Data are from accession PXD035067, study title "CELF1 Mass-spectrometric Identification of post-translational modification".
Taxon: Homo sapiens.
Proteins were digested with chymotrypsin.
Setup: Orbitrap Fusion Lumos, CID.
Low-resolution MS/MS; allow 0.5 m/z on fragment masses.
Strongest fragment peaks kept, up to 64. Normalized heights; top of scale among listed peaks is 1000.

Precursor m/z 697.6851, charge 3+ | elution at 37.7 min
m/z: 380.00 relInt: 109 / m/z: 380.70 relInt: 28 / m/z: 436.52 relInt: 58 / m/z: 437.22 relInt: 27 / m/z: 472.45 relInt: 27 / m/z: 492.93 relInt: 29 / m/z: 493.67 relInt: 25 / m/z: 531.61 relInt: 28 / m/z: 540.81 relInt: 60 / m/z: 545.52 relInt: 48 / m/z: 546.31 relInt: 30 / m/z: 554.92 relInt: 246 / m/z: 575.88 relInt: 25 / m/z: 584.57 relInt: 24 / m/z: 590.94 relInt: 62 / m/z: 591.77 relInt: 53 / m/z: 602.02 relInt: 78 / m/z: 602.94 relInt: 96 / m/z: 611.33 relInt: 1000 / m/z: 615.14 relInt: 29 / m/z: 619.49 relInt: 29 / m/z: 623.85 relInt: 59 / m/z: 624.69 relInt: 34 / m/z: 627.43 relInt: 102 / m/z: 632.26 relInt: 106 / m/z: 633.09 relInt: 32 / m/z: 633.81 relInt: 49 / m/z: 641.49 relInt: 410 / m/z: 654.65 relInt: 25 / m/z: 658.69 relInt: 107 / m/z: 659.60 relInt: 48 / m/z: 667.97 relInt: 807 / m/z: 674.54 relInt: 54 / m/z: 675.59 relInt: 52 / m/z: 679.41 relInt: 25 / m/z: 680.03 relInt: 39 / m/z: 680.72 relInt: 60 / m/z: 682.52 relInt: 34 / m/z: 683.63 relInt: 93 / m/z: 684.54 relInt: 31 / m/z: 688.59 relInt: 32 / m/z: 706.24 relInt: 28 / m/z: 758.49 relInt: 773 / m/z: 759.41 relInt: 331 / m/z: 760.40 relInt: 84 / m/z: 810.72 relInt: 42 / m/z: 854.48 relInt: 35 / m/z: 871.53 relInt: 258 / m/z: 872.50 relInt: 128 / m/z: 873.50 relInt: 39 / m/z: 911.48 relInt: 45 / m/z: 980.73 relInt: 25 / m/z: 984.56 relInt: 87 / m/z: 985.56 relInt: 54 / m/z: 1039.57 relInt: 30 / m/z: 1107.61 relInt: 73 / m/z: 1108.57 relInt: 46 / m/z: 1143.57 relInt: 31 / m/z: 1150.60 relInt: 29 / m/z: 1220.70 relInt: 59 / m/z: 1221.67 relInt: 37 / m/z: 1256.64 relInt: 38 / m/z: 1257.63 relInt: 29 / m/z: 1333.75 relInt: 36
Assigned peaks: 758.49: y6; 380.00: y6++; 871.53: y7 +L; 984.56: y8 +L; 590.94: y10++ +PV; 619.49: y11++ +G; 810.72: y15++; 682.52: b6; 911.48: b9 +GDG; 1107.61: b11 +PV; 1220.70: b12 +L; 1333.75: b13 +L; 980.73: b18++; 658.69: b13-H2O++; 759.41: y6 isotope; 872.50: y7 isotope; 985.56: y8 isotope; 1108.57: b11 isotope; 1221.67: b12 isotope
Match: QQNTPIGDGPVLLPDNHYL - almost certain, 99%
Monoisotopic mass: 2090.0433 Da; Mass error: -4.7 ppm; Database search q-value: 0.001